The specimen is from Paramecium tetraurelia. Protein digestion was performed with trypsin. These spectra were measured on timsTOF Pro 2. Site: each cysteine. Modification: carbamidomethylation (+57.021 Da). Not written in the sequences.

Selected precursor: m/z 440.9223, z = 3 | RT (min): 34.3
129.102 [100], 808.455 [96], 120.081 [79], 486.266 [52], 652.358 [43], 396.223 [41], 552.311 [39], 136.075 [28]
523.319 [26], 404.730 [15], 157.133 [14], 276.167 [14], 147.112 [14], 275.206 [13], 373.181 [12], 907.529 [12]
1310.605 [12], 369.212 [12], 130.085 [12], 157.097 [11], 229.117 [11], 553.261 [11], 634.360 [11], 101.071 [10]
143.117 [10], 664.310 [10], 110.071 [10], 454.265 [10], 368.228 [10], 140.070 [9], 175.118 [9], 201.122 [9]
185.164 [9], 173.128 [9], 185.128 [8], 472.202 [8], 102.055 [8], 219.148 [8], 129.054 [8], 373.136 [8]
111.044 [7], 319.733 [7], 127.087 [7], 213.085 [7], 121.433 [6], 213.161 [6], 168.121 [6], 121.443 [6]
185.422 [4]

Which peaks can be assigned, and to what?
ion	m/z
a1	101.07
imm(E)	102.06
imm(F)	120.08
y1-18	129.10
y1-17	130.09
y1	147.11
int(VG)	157.10
int(AI-28)	157.13
int(AI)	185.13
int(VE-28)	201.12
b2-17	213.09
int(VE)	229.12
y2	275.21
int(FK)	276.17
b4-18	396.22
y7^2	404.73
y8^2	454.27
y4	523.32
b6-18	552.31
y5-18	634.36
y5	652.36
y7	808.46
y8	907.53

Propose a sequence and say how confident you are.
QTAIVGVETFKK
Conf.: 99%

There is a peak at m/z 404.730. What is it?
m/z 404.730 is y7^2: the last 7 residues (GVETFKK), charge 2+.

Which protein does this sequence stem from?
Elongation factor Tu (GSPATT00026400001, A0EFI6), residues 274 to 285; the same sequence is also encoded elsewhere (other genes: 1).